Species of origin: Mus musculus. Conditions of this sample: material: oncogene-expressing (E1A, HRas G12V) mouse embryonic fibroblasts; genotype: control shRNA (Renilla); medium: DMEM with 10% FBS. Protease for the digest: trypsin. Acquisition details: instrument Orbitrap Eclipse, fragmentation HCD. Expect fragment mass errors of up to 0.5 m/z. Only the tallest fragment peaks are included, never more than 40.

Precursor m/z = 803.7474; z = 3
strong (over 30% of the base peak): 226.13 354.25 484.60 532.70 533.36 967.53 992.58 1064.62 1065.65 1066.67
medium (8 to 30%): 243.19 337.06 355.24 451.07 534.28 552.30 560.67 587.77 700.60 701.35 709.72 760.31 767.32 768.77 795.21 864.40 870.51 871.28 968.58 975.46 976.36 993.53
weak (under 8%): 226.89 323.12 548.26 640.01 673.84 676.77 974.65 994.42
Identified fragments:
mz,ion
1064.62,y10
1065.65,y10 13C
992.58,b9
484.60,y9(2+)
967.53,y9
226.13,b2
993.53,b9 13C
700.60,y13-18(2+)
968.58,y9 13C
760.31,b7-17
870.51,y8
709.72,y13(2+)
975.46,b9-17
864.40,b8
323.12,b3
548.26,b5
Possible identities:
1. PQPPQQTSQPQQPPPTQQAVAR (90%)
Explained intensity: 53%
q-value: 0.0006
Protein: Ataxin-2-like protein (Atxn2l, Q7TQH0)
Position in protein: 4-25
Protein's organism: Mus musculus
Measured neutral mass: 2408.220 Da